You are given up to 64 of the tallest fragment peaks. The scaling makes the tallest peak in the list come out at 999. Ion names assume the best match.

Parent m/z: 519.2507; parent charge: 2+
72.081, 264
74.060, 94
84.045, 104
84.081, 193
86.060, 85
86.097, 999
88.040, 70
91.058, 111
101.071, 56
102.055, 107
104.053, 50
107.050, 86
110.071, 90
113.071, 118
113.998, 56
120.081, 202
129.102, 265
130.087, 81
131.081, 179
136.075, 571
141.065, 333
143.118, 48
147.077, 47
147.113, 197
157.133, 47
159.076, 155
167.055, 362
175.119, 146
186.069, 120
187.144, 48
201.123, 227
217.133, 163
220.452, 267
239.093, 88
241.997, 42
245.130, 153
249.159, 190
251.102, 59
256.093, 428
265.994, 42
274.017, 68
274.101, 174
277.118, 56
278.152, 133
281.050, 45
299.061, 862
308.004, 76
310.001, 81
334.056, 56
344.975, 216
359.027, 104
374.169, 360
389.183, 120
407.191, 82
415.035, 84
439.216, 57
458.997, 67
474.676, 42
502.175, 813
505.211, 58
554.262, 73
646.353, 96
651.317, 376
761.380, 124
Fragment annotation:
147.113	y1+ +K
278.152	y2+ +M
407.191	y3+ +E
554.262	y4+ +F
651.317	y5+ +P
159.076	b2+ +GT
274.101	b3+ +D
129.102	y1-H2O+
130.087	y1-NH3+
389.183	y3-H2O+
141.065	b2-H2O+
256.093	b3-H2O+
131.081	a2+
374.169	internal PFE
505.211	internal PFEM
74.060	imm. T
84.045	imm. E-H2O
84.081	imm. K-NH3
86.097	imm. L/I
88.040	imm. D
102.055	imm. E
104.053	imm. M
120.081	imm. F
Peptide matches: {"GTDIPFEMK": 0.99}
Modifications: none
Chemical formula: C46H72N10O15S
Calculated mass: 1036.4899 Da
Cleavages seen: 7 of 8
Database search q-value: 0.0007
From protein: Elongation factor 1-gamma, putative (PF3D7_1338300, A0A5K1K967)
Position in protein: 357-365
Species: Plasmodium falciparum
Order taken from the database: G1-T2

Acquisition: The sample is from Plasmodium falciparum D10. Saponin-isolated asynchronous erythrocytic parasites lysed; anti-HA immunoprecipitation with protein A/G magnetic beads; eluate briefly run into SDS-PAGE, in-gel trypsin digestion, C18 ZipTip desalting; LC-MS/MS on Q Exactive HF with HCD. Sample details: strain: D10; material: asexual erythrocytic stage parasites (saponin-isolated); genotype: expressing HA-tagged PfNEDD8; treatment: anti-HA immunoprecipitation; medium: RPMI1640-albumax in human erythrocytes; time: asynchronous culture; extract: anti-HA immunoprecipitate, in-gel trypsin digest. Enzyme: trypsin. Measured on Q Exactive HF (HCD).